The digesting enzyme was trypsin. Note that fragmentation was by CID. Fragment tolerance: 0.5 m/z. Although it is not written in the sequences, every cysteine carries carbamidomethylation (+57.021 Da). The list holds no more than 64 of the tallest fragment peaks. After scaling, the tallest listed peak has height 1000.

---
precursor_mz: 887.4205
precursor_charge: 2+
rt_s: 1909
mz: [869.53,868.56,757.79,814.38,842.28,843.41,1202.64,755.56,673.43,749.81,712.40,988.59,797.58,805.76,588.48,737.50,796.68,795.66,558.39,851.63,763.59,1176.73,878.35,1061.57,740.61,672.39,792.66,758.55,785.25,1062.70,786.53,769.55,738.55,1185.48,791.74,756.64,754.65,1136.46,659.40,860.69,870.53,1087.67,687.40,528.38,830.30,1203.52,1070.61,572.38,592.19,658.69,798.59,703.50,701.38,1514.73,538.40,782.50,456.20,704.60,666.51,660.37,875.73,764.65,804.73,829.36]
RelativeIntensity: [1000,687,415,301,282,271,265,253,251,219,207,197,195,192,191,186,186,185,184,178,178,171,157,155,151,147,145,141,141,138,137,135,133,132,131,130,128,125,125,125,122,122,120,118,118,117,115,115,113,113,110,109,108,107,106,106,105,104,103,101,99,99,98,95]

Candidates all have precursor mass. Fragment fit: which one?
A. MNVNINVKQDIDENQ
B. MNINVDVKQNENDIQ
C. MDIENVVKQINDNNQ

It is B, MNINVDVKQNENDIQ.

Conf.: 99%
Matched peaks:
mz,ion
456.20,b4-NH3
572.38,b5
659.40,a6
687.40,b6
757.79,b13^2
786.53,b7
814.38,b14^2
878.35,precursor-H2O^2
988.59,y8
1087.67,y9
1202.64,y10
1203.52,y10 isotope
1514.73,b13